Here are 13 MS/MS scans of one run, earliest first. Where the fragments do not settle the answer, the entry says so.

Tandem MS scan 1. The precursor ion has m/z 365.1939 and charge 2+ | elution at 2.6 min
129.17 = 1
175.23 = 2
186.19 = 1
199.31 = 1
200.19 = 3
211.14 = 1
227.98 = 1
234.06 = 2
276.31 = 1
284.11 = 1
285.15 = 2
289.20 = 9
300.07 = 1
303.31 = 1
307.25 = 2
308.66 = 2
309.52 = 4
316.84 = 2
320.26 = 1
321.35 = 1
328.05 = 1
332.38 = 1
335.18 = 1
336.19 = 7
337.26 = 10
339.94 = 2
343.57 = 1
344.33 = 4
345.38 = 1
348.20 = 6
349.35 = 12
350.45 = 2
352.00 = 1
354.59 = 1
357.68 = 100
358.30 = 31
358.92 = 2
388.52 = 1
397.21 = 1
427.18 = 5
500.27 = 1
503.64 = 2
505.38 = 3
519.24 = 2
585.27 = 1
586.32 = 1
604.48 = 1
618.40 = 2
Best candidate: no reliable match

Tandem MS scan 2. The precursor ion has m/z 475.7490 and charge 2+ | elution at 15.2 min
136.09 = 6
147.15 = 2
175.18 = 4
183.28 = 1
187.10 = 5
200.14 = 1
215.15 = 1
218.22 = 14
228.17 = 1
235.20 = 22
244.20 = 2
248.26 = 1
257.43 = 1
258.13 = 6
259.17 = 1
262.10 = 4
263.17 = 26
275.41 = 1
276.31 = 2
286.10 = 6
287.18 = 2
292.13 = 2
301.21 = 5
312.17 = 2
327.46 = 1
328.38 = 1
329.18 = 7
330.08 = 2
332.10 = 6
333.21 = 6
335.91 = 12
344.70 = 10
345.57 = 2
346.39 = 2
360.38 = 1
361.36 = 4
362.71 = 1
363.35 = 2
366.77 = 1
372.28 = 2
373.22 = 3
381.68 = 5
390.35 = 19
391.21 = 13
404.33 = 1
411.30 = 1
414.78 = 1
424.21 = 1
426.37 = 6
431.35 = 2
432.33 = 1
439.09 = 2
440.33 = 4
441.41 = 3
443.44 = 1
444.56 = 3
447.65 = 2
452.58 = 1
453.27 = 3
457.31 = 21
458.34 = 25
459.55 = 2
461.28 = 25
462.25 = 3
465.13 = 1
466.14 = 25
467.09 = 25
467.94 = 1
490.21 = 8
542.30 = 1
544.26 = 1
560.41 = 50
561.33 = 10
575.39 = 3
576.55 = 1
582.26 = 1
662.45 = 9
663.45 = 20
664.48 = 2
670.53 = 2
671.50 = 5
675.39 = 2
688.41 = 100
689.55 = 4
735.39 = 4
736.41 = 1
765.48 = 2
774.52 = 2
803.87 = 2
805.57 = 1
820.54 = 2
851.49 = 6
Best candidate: VYQVANEK
Confidence: secure
Precursor mass error: -3.6 ppm
Explained intensity: 52%
Ions assigned: 688.41 is y6 | 560.41 is y5 | 263.17 is b2 | 461.28 is y4 | 235.20 is a2 | 390.35 is y3 | 391.21 is b3 | 335.91 is y6-18^2 | 344.70 is y6^2 | 490.21 is b4 | 851.49 is y7 | 426.37 is y7^2 | 258.13 is y2-18 | 136.09 is imm Y | 689.55 is y6 M+1 | 462.25 is y4 M+1 | 276.31 is y2 | 363.35 is a3

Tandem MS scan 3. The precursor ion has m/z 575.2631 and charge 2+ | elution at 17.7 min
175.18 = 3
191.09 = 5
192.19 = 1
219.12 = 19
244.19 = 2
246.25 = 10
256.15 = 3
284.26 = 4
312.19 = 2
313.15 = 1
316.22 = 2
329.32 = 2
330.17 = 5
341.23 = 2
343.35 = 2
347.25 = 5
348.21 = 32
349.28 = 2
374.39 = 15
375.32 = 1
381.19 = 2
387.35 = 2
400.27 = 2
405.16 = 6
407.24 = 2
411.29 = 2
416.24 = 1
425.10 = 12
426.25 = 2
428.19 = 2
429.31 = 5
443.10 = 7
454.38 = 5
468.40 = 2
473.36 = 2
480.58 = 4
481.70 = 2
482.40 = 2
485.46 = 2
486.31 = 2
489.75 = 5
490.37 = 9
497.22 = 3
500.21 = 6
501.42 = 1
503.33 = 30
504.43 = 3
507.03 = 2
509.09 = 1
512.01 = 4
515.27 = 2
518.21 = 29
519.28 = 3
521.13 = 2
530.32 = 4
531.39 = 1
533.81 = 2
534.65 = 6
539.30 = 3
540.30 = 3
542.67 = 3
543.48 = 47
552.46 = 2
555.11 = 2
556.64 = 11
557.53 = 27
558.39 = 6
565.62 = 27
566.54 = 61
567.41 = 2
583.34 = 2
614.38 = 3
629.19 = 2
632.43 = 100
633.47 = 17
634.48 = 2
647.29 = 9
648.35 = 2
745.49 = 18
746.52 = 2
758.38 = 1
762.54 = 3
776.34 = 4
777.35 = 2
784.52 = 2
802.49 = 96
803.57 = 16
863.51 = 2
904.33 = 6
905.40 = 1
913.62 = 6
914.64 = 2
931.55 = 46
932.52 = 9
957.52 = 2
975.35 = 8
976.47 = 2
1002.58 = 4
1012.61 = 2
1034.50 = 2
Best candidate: M(ox)AEGIEEQAR
Confidence: secure
Precursor mass error: -1.3 ppm
Explained intensity: 65%
Ions assigned: 632.43 is y5 | 802.49 is y7 | 566.54 is p-18^2 | 931.55 is y8 | 348.21 is b3 | 503.33 is y4 | 518.21 is b5 | 219.12 is b2 | 745.49 is y6 | 633.47 is y5 M+1 | 803.57 is y7 M+1 | 374.39 is y3 | 246.25 is y2 | 932.52 is y8 M+1 | 490.37 is a5 | 647.29 is b6 | 500.21 is b5-18 | 405.16 is b4 | 330.17 is b3-18 | 191.09 is a2 | 776.34 is b7 | 1002.58 is y9 | 504.43 is y4 M+1 | 175.18 is y1 | 519.28 is b5 M+1 | 614.38 is y5-18 | 746.52 is y6 M+1 | 648.35 is b6 M+1 | 777.35 is b7 M+1 | 375.32 is y3 M+1

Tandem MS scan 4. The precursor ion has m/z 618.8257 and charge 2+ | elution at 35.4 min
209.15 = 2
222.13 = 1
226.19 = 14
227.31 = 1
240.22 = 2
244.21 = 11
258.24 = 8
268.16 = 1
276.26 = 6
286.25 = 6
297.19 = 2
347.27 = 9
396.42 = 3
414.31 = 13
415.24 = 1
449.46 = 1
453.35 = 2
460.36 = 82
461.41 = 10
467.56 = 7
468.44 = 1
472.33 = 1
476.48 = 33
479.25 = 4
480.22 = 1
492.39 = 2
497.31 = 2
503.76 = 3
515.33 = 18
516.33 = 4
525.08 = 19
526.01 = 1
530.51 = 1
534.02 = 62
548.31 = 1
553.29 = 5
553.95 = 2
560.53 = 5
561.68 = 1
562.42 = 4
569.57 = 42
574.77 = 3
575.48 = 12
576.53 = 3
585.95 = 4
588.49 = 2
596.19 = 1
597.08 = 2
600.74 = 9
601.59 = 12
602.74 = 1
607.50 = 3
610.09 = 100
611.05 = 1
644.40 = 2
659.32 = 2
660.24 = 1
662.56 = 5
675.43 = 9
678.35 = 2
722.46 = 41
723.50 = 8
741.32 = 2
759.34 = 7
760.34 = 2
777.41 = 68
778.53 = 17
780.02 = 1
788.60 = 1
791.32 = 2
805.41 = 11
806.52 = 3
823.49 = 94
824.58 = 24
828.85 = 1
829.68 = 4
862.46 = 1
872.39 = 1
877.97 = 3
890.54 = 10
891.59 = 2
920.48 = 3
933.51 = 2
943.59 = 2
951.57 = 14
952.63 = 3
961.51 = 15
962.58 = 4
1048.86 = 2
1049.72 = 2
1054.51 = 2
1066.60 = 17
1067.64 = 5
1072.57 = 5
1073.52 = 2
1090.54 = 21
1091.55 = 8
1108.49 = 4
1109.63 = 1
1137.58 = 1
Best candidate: VADKTFDLAEK
Confidence: secure
Precursor mass error: -2.4 ppm
Explained intensity: 81%
Ions assigned: 610.09 is p-18^2 | 823.49 is y7 | 460.36 is y4 | 777.41 is b7 | 534.02 is y9^2 | 569.57 is y10^2 | 722.46 is y6 | 476.48 is y8^2 | 824.58 is y7 M+1 | 1090.54 is b10 | 525.08 is y9-18^2 | 515.33 is b5 | 1066.60 is y9 | 778.53 is b7 M+1 | 961.51 is b9 | 951.57 is y8 | 414.31 is b4 | 575.48 is y5 | 805.41 is y7-18 | 461.41 is y4 M+1 | 890.54 is b8 | 347.27 is y3 | 723.50 is y6 M+1 | 1091.55 is b10 M+1 | 759.34 is b7-18 | 286.25 is b3 | 276.26 is y2 | 1067.64 is y9 M+1 | 1072.57 is b10-18 | 516.33 is b5 M+1 | 962.58 is b9 M+1 | 396.42 is b4-18 | 952.63 is y8 M+1 | 576.53 is y5 M+1 | 943.59 is b9-18 | 891.59 is b8 M+1 | 644.40 is b6-18 | 415.24 is b4 M+1

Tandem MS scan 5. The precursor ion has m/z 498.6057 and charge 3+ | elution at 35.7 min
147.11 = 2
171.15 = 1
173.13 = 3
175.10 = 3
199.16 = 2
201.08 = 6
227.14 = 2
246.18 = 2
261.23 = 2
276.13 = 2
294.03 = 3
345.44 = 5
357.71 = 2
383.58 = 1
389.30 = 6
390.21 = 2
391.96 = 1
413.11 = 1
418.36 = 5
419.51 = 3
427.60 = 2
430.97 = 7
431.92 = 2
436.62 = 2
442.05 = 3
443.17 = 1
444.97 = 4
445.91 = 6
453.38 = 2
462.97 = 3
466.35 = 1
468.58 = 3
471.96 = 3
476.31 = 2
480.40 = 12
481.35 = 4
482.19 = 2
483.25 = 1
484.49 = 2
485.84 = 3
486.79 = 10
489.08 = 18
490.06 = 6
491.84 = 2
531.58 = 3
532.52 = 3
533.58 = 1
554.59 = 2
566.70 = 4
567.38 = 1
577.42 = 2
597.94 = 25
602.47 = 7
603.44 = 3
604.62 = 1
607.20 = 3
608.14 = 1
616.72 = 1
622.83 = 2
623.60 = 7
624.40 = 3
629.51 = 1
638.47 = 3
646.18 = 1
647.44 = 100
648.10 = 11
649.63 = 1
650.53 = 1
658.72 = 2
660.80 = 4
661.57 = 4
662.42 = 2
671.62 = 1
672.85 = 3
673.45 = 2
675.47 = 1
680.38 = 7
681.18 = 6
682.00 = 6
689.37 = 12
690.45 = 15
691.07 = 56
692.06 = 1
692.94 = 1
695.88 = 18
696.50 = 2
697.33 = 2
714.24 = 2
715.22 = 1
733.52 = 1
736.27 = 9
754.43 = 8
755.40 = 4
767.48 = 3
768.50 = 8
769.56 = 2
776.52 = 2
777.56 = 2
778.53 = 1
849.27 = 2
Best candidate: ISVSTTTASEELKK
Confidence: secure
Precursor mass error: -2.1 ppm
Explained intensity: 44%
Ions assigned: 647.44 is y12^2 | 691.07 is y13^2 | 597.94 is y11^2 | 489.08 is b10^2 | 690.45 is b7 | 480.40 is b10-18^2 | 201.08 is b2 | 173.13 is a2

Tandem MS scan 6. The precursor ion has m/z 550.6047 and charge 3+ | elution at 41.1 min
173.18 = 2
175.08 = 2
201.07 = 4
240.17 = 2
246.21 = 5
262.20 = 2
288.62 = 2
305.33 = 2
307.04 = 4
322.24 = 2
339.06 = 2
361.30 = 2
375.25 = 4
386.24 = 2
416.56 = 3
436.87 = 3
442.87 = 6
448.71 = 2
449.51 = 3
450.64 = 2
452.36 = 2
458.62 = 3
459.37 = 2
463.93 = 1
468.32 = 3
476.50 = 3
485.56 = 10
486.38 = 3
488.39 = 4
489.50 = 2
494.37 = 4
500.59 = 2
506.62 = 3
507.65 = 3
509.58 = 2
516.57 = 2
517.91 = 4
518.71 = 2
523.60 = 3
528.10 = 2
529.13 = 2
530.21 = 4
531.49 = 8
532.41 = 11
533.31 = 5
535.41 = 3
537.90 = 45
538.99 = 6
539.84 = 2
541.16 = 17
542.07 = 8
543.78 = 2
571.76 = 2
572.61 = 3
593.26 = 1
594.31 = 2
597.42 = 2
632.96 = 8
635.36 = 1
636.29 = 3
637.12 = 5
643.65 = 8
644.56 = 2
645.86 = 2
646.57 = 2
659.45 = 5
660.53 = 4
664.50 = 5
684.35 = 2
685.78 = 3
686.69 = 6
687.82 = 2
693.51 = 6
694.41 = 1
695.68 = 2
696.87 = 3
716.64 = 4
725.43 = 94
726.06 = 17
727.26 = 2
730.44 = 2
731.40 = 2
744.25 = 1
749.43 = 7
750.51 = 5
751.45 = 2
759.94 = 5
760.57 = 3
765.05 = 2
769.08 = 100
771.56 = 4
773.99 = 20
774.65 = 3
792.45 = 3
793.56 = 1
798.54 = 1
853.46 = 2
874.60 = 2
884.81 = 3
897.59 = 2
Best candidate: ISGQAEEMLDTAKEK
Confidence: secure
Precursor mass error: -3.3 ppm
Explained intensity: 42%
Ions assigned: 769.08 is y14^2 | 725.43 is y13^2 | 537.90 is b10^2 | 201.07 is b2 | 696.87 is y12^2

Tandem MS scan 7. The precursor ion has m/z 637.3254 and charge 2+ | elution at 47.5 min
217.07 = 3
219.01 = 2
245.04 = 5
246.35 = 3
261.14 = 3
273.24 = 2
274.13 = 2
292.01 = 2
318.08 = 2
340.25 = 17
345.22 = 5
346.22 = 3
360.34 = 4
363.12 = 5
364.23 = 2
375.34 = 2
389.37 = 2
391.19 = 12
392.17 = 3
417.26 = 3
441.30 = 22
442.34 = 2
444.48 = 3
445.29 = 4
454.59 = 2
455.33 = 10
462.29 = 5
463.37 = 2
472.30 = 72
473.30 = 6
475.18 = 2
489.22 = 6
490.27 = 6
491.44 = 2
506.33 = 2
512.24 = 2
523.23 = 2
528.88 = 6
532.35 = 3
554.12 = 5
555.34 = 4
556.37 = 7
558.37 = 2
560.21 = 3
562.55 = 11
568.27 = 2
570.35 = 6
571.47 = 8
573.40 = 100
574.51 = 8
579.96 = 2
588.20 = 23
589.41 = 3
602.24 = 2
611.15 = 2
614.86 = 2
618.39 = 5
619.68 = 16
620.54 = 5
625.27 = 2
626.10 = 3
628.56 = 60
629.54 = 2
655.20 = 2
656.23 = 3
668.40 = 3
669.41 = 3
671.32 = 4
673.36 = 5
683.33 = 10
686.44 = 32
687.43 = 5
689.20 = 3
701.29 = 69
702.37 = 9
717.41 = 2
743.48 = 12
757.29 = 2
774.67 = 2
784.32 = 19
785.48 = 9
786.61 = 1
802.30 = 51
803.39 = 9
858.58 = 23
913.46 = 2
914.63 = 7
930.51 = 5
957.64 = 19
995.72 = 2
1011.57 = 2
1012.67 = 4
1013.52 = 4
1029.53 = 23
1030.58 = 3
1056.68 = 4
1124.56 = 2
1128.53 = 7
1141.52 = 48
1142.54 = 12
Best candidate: MLDEVLTPNKN
Confidence: secure
Precursor mass error: -1.7 ppm
Explained intensity: 64%
Ions assigned: 573.40 is y5 | 472.30 is y4 | 701.29 is b6 | 628.56 is p-18^2 | 802.30 is b7 | 1141.52 is b10 | 686.44 is y6 | 1029.53 is y9 | 588.20 is b5 | 784.32 is b7-18 | 455.33 is y4-17 | 683.33 is b6-18 | 702.37 is b6 M+1 | 803.39 is b7 M+1 | 571.47 is b10^2 | 574.51 is y5 M+1 | 489.22 is b4 | 473.30 is y4 M+1 | 570.35 is b5-18 | 245.04 is b2 | 687.43 is y6 M+1 | 1013.52 is b9 | 217.07 is a2 | 669.41 is y6-17 | 261.14 is y2 | 1030.58 is y9 M+1 | 668.40 is y6-18 | 375.34 is y3

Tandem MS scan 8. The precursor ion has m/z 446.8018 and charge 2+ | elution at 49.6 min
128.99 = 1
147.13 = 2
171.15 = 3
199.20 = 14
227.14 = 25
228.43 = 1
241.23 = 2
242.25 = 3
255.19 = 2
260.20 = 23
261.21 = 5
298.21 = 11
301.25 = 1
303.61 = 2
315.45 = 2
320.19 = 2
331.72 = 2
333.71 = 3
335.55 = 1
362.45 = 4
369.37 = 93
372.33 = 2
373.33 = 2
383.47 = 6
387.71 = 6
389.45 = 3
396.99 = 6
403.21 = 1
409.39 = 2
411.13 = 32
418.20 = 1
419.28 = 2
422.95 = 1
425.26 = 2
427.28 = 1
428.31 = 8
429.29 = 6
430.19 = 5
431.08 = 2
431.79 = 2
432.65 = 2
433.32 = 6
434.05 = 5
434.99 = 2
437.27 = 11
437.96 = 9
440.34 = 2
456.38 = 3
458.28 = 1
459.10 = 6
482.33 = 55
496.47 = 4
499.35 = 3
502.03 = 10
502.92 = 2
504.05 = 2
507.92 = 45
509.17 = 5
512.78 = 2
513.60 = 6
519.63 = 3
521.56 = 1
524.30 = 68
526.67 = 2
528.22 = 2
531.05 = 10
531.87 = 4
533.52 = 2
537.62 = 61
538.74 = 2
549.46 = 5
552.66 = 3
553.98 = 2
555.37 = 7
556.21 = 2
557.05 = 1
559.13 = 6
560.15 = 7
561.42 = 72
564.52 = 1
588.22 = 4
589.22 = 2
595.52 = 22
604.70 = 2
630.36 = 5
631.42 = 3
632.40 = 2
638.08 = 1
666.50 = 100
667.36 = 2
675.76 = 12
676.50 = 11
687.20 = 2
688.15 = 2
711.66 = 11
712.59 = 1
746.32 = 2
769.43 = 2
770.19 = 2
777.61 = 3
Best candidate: IIAILPPR
Confidence: probable
Precursor mass error: -1.7 ppm
Explained intensity: 47%
Ions assigned: 666.50 is y6 | 369.37 is y3 | 524.30 is b5 | 482.33 is y4 | 411.13 is b4 | 227.14 is b2 | 595.52 is y5 | 199.20 is a2 | 298.21 is b3 | 437.96 is p-18^2 | 255.19 is y2-17 | 667.36 is y6 M+1

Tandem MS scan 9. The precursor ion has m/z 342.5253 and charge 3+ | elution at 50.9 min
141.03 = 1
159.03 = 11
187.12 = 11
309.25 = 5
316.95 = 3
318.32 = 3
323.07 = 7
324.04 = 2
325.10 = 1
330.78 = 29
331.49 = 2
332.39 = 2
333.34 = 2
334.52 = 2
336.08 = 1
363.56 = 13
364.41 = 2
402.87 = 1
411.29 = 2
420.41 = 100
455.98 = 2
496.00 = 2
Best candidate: DALHLLTDK
Confidence: probable
Precursor mass error: -1.2 ppm
Explained intensity: 69%
Ions assigned: 420.41 is y7^2 | 363.56 is y6^2 | 187.12 is b2 | 159.03 is a2 | 455.98 is y8^2 | 332.39 is b6^2

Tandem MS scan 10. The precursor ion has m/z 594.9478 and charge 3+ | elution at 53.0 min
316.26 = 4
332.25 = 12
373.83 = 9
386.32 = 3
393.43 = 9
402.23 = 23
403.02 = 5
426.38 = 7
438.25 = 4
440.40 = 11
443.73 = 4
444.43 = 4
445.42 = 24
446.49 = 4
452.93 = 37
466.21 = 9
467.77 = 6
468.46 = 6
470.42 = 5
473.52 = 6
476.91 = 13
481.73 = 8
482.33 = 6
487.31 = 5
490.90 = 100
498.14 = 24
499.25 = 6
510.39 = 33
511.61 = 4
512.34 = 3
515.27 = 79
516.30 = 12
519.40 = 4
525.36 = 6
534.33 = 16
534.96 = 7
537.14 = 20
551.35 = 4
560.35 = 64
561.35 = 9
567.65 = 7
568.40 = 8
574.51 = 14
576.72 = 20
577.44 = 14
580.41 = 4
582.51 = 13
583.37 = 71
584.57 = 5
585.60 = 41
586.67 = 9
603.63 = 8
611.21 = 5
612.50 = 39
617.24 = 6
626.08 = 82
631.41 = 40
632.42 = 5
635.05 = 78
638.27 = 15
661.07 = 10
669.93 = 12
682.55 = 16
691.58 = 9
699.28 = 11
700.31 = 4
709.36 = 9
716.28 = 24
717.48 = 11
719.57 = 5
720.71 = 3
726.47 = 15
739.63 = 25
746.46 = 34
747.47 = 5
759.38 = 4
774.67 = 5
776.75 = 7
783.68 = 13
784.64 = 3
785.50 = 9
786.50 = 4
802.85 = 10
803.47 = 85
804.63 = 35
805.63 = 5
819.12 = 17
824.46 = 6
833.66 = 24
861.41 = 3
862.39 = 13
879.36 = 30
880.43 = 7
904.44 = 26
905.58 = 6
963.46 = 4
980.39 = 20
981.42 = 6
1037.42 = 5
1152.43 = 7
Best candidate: VGMNISNYTGDADLNAK
Confidence: secure
Precursor mass error: -2.2 ppm
Explained intensity: 63%
Ions assigned: 490.90 is b9^2 | 803.47 is y8 | 515.27 is b5 | 635.05 is y12^2 | 560.35 is y5 | 631.41 is y6 | 612.50 is b12^2 | 452.93 is y9^2 | 804.63 is y8 M+1 | 746.46 is y7 | 510.39 is b10-18^2 | 879.36 is b8 | 904.44 is y9 | 445.42 is y4 | 716.28 is b7 | 402.23 is b4 or y8^2 | 980.39 is b9 | 576.72 is b11^2 | 819.12 is b16^2 | 534.33 is y10^2 | 682.55 is y13-18^2 | 726.47 is b14^2 | 783.68 is b15^2 | 516.30 is b5 M+1 | 669.93 is b13^2 | 332.25 is y3 | 440.40 is b8^2 | 717.48 is b7 M+1 | 661.07 is b13-18^2 | 561.35 is y5 M+1 | 393.43 is y8-18^2 | 691.58 is y13^2 | 373.83 is y7^2 | 481.73 is b9-18^2 | 880.43 is b8 M+1 | 905.58 is y9 M+1 | 981.42 is b9 M+1 | 632.42 is y6 M+1 | 747.47 is y7 M+1 | 1037.42 is b10 | 487.31 is a5 | 519.40 is b10^2 | 316.26 is y6^2 | 963.46 is b9-17 | 446.49 is y4 M+1 | 861.41 is b8-18

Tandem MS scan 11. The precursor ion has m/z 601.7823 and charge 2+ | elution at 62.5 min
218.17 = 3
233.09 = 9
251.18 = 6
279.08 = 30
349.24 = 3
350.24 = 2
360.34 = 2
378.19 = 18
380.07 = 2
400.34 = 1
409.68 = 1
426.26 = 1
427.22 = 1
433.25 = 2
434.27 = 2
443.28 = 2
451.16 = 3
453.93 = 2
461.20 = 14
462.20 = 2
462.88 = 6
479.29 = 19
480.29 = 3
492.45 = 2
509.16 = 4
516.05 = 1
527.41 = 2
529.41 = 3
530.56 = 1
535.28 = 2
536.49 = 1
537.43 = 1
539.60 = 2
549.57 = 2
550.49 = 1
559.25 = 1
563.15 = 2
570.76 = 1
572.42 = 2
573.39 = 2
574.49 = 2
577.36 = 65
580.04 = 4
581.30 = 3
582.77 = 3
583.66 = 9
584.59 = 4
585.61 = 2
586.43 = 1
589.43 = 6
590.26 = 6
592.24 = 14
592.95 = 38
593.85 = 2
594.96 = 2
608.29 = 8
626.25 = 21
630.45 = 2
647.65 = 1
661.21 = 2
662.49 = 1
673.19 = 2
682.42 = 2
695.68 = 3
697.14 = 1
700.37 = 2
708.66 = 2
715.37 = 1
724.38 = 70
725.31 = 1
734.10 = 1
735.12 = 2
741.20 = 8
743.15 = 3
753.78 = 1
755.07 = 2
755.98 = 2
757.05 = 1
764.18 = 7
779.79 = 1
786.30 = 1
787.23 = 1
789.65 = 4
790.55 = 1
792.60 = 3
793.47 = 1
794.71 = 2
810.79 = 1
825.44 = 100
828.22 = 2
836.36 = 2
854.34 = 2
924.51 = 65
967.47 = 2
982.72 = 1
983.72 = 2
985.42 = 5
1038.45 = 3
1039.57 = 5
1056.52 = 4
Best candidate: YDVTFPMMAK
Confidence: secure
Precursor mass error: -0.9 ppm
Explained intensity: 73%
Ions assigned: 825.44 is y7 | 724.38 is y6 | 924.51 is y8 | 577.36 is y5 | 592.95 is p-18^2 | 279.08 is b2 | 626.25 is b5 | 479.29 is b4 | 378.19 is b3 | 461.20 is b4-18 | 608.29 is b5-18 | 251.18 is a2 | 462.88 is y8^2 | 985.42 is b8 | 1039.57 is y9 | 1056.52 is b9 | 451.16 is a4 | 218.17 is y2 | 480.29 is y4 | 1038.45 is b9-18 | 349.24 is y3 | 854.34 is b7 | 967.47 is b8-18 | 360.34 is b3-18 | 462.20 is b4-18 M+1 | 725.31 is y6 M+1

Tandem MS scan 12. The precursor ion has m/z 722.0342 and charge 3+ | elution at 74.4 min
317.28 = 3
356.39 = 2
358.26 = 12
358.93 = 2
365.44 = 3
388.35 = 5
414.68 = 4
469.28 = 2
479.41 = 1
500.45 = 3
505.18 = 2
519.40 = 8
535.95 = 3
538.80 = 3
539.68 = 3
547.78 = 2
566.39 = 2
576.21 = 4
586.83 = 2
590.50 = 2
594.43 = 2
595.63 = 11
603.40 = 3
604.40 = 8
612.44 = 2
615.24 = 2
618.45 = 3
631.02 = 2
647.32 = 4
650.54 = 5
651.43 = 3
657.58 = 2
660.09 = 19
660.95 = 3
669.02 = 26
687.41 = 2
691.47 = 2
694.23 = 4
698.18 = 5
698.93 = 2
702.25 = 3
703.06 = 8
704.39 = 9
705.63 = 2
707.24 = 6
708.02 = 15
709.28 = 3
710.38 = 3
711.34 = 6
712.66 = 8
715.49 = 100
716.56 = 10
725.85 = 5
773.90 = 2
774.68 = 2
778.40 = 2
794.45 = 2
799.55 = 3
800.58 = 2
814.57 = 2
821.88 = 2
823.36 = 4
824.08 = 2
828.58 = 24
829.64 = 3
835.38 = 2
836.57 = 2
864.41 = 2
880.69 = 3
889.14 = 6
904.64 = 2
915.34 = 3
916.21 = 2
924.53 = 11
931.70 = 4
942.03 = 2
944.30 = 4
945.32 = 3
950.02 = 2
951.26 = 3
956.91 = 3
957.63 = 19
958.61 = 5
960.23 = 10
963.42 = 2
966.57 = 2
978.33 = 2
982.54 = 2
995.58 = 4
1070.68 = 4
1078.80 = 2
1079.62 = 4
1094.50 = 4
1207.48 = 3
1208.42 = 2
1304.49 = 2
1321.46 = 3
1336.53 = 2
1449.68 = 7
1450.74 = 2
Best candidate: KDGNSINAMYLELPVMAAAR
Confidence: secure
Precursor mass error: -0.4 ppm
Explained intensity: 56%
Ions assigned: 715.49 is y7 | 669.02 is b12^2 | 828.58 is y8 | 957.63 is y9 | 660.09 is b12-18^2 | 358.26 is y7^2 | 924.53 is b17^2 | 595.63 is b11-18^2 | 960.23 is b18^2 | 716.56 is y7 M+1 | 604.40 is b11^2 | 519.40 is y5 | 889.14 is b16^2 | 388.35 is y4 | 958.61 is y9 M+1 | 1070.68 is y10 | 995.58 is b19^2 | 1094.50 is b10 | 829.64 is y8 M+1 | 535.95 is y10^2 | 317.28 is y3 | 618.45 is y6

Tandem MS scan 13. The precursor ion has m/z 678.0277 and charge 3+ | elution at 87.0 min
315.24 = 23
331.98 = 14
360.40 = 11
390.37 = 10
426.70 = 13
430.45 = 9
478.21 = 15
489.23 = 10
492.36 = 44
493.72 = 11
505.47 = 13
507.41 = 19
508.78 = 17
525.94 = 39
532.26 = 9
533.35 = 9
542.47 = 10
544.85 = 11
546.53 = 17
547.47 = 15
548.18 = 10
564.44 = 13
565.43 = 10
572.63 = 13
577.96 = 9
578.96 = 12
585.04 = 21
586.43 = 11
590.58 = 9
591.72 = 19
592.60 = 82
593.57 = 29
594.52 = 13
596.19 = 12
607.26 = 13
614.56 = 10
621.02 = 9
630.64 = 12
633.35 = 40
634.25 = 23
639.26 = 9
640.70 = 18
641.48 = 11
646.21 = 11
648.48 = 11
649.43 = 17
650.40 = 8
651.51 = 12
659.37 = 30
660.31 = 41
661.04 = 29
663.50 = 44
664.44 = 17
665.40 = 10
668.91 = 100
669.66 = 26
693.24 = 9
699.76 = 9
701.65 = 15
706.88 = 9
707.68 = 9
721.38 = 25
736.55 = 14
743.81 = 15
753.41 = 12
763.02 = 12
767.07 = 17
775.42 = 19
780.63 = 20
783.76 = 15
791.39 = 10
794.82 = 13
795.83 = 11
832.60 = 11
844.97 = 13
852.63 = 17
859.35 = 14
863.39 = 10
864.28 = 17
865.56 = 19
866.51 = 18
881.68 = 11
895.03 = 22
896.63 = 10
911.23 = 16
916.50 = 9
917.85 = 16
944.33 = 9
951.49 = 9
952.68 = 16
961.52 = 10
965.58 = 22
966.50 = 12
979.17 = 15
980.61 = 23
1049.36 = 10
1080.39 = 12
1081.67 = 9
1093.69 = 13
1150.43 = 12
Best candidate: VQNNALIVVEDFVFEAPK
Confidence: probable
Precursor mass error: -3.2 ppm
Explained intensity: 5%
Ions assigned: 591.72 is y5 | 640.70 is b6 or y11^2 | 852.63 is b8 | 952.68 is y8 | 1081.67 is y9

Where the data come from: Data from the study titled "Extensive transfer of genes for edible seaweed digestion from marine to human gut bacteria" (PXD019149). This one is from Bacteroides thetaiotaomicron. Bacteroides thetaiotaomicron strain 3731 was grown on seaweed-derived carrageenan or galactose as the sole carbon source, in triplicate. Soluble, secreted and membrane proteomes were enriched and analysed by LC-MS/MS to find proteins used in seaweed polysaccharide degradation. Cells harvested in mid-exponential phase; soluble proteome by sonication, then SDS-PAGE with 10 gel slices and trypsin digestion; nano-UPLC C18 reversed-phase on LTQ-Orbitrap. Experimental condition: strain: 3731. Peptides were produced with trypsin as the protease. Instrument and fragmentation method: LTQ Orbitrap Classic, CID. Fragment masses are of low resolution, good to about 0.5 m/z.